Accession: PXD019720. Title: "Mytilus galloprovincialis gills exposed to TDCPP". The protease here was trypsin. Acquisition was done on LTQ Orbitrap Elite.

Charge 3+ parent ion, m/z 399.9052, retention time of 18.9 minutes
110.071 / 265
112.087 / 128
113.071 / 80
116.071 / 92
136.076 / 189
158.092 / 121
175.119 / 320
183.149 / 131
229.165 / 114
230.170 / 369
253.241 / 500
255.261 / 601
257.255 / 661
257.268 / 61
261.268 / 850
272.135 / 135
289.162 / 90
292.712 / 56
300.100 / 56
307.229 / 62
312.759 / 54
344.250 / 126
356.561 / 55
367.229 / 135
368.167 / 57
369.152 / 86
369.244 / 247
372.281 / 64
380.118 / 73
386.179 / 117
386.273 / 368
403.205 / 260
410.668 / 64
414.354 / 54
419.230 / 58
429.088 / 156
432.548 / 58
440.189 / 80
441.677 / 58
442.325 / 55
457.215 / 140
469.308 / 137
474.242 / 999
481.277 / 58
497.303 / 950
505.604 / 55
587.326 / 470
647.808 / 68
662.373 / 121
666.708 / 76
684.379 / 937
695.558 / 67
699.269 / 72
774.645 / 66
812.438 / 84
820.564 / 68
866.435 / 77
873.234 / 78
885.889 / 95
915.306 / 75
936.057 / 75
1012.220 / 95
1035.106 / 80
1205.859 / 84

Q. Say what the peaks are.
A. 112.09 imm(R-NH3), 158.09 y1-NH3, 175.12 y1, 230.17 intact tag, 272.14 y2-NH3, 289.16 y2, 386.18 y3-NH3, 386.27 b1, 403.21 y3, 457.22 y4-NH3, 474.24 y4, 497.30 b2-NH3, 587.33 y5, 684.38 y6, 812.44 y7

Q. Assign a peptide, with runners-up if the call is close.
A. (+229.16)-RQPLANNR (prob. 99%)

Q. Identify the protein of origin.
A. NADH dehydrogenase (Ubiquinone) 1 alpha subcomplex subunit 10 (MGAL_10B001464, A0A8B6EMD6), residues 395 to 402.

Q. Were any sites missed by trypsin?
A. 1 altogether: after R1.

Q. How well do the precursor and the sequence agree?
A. That is an error of -0.3 ppm, since the calculated m/z is 399.9053.

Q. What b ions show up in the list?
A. b1.